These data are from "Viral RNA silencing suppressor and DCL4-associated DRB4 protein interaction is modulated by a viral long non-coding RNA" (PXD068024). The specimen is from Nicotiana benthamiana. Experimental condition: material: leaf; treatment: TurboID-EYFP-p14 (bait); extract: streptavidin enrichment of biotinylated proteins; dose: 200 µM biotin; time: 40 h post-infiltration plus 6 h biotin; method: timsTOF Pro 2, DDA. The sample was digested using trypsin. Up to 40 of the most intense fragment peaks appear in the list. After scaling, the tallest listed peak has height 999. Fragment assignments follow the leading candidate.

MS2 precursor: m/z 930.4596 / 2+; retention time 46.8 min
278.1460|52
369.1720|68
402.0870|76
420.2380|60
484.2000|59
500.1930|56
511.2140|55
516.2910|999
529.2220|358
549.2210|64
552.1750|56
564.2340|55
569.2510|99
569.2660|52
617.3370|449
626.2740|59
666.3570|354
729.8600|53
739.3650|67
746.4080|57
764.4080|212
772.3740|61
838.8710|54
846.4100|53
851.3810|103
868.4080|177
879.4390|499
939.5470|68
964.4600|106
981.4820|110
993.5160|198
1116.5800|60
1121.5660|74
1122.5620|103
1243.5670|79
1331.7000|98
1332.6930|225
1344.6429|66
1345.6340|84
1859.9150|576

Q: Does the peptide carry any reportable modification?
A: No modification to report.

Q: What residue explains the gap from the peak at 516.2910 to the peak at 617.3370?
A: A gap of 101.0460 fits threonine (T), residue mass 101.0477.

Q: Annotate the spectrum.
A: y4 516.2910 | y5 617.3370 | y6 764.4080 | y7 879.4390 | y9 1121.5660 | y11 1331.7000 | y11²⁺ 666.3570 | b5 529.2220 | b6 626.2740 | b7 739.3650 | b8 868.4080 | b9 981.4820 | b11 1243.5670 | b12 1344.6429 | y6-H2O 746.4080 | y13-NH3²⁺ 772.3740 | b5-H2O 511.2140 | b8-NH3 851.3810 | b9-NH3 964.4600 | precursor 1859.9150 | y9 M+1 1122.5620

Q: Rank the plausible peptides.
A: GLENDPIEIDFTPPFR
Certainty: 99%

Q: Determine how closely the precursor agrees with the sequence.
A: Theory gives m/z 930.4623; the error is then -2.9 ppm.

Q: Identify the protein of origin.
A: Lysine--tRNA ligase (LOC104224877, A0A1U7WKX1, Nicotiana sylvestris), residues 370 to 385 (not unique: other genes encoding it, 2).

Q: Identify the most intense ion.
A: The identity of the m/z 516.2910 peak is y4: the last 4 residues (PPFR), charge 1+.